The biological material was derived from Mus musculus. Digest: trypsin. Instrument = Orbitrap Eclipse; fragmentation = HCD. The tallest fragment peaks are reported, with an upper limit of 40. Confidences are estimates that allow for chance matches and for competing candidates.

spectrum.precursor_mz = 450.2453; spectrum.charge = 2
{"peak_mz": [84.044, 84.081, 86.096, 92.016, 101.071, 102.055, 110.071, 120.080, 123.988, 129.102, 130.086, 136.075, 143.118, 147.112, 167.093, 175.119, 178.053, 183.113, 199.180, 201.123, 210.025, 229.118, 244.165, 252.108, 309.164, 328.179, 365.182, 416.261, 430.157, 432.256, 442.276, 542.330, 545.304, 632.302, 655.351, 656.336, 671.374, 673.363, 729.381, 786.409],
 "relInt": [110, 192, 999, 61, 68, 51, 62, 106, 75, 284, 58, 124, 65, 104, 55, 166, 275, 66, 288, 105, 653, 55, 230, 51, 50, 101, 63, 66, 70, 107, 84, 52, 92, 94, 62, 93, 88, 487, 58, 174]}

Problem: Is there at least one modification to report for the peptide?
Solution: None.

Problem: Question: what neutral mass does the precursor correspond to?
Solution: The calculation (m/z − 1.00728) × 2 returns 898.476 Da.

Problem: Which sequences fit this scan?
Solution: LDEANLPK
ID confidence: 0.99
Competing matches: n/a

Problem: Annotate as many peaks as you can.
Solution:
86.096 immonium L/I
129.102 y1-H2O
244.165 y2
84.081 immonium K-NH3
786.409 y7
84.044 immonium E-H2O
201.123 a2
147.112 y1
671.374 y6
430.157 int(DEAN)
130.086 y1-NH3
229.118 b2
542.330 y5
102.055 immonium E

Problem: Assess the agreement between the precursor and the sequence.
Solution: Using the theoretical m/z of 450.2453, one obtains an error of +0.1 ppm.

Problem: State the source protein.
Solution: Tumor necrosis factor alpha-induced protein 3 (Tnfaip3, Q60769), residues 330 to 337.